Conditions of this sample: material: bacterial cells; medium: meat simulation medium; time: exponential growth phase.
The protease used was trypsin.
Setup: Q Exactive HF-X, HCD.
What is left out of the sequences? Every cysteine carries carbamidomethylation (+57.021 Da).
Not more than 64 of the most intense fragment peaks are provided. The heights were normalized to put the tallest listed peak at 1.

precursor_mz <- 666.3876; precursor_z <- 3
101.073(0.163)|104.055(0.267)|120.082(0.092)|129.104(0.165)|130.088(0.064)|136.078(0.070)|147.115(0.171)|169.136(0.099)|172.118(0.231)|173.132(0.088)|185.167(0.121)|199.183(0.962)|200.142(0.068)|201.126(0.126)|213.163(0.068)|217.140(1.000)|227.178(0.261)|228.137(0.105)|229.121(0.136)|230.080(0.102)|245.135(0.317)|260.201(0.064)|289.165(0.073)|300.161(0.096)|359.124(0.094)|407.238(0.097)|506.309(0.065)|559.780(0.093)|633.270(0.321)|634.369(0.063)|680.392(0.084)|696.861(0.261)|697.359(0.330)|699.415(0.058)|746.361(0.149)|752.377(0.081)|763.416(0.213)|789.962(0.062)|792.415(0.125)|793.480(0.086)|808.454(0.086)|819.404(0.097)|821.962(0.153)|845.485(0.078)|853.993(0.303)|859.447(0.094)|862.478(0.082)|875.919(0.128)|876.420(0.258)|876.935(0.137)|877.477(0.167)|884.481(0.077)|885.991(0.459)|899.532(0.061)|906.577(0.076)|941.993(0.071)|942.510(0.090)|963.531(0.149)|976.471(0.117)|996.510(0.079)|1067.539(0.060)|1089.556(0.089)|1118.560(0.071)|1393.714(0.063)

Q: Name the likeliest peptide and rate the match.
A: LIQARPNIQTVEQVM[Oxidation]LK, 99%

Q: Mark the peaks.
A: 101.073 (Q immonium) | 104.055 (M immonium) | 129.104 (y1-H2O) | 130.088 (y1-NH3) | 147.115 (y1) | 199.183 (a2) | 227.178 (b2) | 260.201 (y2) | 407.238 (y3) | 506.309 (y4) | 634.369 (y5) | 699.415 (y6-CH4SO) | 763.416 (y6) | 789.962 (y14-CH4SO^2+) | 793.480 (b7) | 821.962 (y14^2+) | 853.993 (y15-CH4SO^2+) | 862.478 (y7) | 877.477 (y15-NH3^2+) | 885.991 (y15^2+) | 899.532 (y8-CH4SO) | 963.531 (y8)

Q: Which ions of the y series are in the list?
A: y1, y2, y3, y4, y5, y6, y7, y8, y14 and y15.

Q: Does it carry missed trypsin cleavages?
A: Missed sites: 0.